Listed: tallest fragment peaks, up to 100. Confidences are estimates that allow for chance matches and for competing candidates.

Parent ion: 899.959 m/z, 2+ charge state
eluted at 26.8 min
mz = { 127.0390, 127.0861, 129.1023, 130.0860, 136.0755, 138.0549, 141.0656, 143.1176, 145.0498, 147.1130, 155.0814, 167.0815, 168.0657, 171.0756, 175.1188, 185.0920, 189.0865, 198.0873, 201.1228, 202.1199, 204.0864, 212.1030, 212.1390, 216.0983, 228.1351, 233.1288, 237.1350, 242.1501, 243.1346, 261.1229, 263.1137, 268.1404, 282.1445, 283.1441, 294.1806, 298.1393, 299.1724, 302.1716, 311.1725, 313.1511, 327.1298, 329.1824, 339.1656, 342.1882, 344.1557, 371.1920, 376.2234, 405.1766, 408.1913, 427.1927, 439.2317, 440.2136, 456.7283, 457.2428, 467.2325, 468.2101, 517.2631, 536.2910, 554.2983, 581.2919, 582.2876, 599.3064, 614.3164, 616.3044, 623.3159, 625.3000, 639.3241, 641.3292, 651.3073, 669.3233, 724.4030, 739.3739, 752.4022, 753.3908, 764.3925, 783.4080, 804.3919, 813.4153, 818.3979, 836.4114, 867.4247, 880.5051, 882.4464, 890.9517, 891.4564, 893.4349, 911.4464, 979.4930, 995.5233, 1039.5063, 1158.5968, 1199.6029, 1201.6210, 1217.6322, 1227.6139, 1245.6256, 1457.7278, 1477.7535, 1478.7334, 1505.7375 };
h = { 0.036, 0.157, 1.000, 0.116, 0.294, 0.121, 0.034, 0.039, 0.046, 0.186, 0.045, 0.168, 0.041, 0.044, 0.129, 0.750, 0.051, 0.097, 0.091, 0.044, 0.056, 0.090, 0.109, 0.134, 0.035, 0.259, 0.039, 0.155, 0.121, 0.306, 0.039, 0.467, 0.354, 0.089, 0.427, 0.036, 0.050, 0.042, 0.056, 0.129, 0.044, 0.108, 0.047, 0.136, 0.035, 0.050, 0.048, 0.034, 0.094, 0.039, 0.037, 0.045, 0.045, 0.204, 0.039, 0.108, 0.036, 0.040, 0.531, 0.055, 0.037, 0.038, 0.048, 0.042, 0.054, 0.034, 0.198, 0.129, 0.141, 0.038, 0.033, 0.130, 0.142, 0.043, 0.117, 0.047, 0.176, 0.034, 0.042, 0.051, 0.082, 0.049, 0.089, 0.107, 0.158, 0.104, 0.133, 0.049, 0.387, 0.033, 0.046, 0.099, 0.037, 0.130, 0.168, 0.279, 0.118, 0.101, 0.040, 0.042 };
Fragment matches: y1 +K = 147.1130; y2 +F = 294.1806; y3 +Y = 457.2428; y4 +P = 554.2983; y5 +S = 641.3292; y6 +Y = 804.3919; y12 = 1457.7278; b2 +(+57.02)-QR = 342.1882; b5 +PAE = 639.3241; b6 +I = 752.4022; b7 +K = 880.5051; b8 +D = 995.5233; b9 +Y = 1158.5968; b10 +S = 1245.6256; b10²⁺ = 623.3159; b12 +PY = 1505.7375; y1-H2O = 129.1023; y1-NH3 = 130.0860; y3-H2O = 439.2317; y3-NH3 = 440.2136; b10-H2O = 1227.6139; b10-H2O²⁺ = 614.3164; b13-NH3²⁺ = 818.3979; a10 = 1217.6322; precursor-H2O²⁺ = 890.9517; precursor-NH3²⁺ = 891.4564; PAE internal = 298.1393; PYF internal = 408.1913; imm. Y = 136.0755
Peptide: (+57.02)-QRPAEIKDYSPYFK, more likely than not
Precursor neutral mass: 1797.903 Da

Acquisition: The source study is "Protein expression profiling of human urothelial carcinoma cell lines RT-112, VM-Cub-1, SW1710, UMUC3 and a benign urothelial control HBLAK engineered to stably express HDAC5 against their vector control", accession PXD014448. The sample originates from Homo sapiens. Recorded for this sample: strain: HBLAK; material: cultured cells; genotype: empty vector control; health: benign urothelial; medium: CnT-Prime epithelial culture medium. Digested with trypsin. Spectra were recorded on Q Exactive using HCD fragmentation.